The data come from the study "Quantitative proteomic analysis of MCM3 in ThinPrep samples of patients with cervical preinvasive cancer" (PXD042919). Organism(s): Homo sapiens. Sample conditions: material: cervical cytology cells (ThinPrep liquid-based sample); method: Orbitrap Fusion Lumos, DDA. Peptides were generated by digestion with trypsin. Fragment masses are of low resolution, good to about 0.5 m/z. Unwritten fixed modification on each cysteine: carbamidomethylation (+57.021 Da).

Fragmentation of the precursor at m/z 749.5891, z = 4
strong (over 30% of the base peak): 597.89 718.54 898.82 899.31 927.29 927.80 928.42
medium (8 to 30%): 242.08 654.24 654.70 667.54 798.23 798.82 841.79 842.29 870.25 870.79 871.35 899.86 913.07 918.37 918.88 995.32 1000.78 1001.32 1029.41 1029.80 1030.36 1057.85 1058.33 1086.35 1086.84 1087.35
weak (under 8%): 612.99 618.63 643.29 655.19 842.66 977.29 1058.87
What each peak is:
mz,ion
242.08,b2
597.89,y12^2
618.63,y19^3
643.29,b7-H2O
654.24,y13^2
718.54,y14^2
798.82,y15^2
841.79,y16^2
870.25,y17^2
898.82,y18^2
927.29,y19^2
977.29,b11-H2O
995.32,b11
1001.32,y20^2
1029.41,y21^2
1058.33,y22^2
1086.35,y23^2
Rank 1: LQSSSASYGGGFGGGSCQLGGGRGVSTCSTR 90%
PTMs: only the fixed ones; Theoretical neutral mass: 2994.3308 Da; Mass error: -1.2 ppm; Matched intensity: 49%; Cleavages seen: 13 of 30; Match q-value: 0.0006; Protein match: Keratin, type I cytoskeletal 13 (KRT13, P13646); Protein positions: 5-35; Species: Homo sapiens; Residues the ladder does not order: L1-Q2, S3-Y8, G20-R31